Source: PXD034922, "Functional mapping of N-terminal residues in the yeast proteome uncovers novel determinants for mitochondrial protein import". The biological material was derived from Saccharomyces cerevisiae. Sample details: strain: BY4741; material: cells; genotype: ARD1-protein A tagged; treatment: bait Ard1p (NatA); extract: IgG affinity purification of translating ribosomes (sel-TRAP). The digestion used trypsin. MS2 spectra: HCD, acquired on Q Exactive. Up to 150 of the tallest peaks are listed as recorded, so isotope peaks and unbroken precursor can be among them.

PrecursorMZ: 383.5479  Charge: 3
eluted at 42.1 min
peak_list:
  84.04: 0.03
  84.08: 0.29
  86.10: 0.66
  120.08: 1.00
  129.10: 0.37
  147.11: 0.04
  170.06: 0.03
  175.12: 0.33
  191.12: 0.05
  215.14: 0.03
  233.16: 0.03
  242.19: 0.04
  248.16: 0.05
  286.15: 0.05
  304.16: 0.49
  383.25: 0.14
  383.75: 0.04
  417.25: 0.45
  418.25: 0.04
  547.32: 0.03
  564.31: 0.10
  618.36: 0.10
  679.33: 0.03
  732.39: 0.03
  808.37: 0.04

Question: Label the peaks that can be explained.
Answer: 175.12 is y1 +R, 304.16 is y2 +E, 417.25 is y3 +L, 564.31 is y4 +F, 679.33 is y5 +D, 808.37 is y6 +E, 242.19 is b2 +LK, 732.39 is b6, 286.15 is y2-H2O, 84.04 is E-H2O immonium, 84.08 is K-NH3 immonium, 86.10 is L/I immonium, 120.08 is F immonium, 418.25 is y3 M+1

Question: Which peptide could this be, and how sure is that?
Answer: LKVEDFLER
Confidence: 0.98

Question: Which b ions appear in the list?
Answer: b2 and b6.

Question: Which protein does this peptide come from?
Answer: Small ribosomal subunit protein uS4A (RPS9A, O13516), residues 99 to 107; it is shared, with other genes numbering 1.

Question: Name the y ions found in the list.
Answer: y1, y2, y3, y4, y5 and y6.

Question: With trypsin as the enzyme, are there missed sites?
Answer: 1 found, after K2.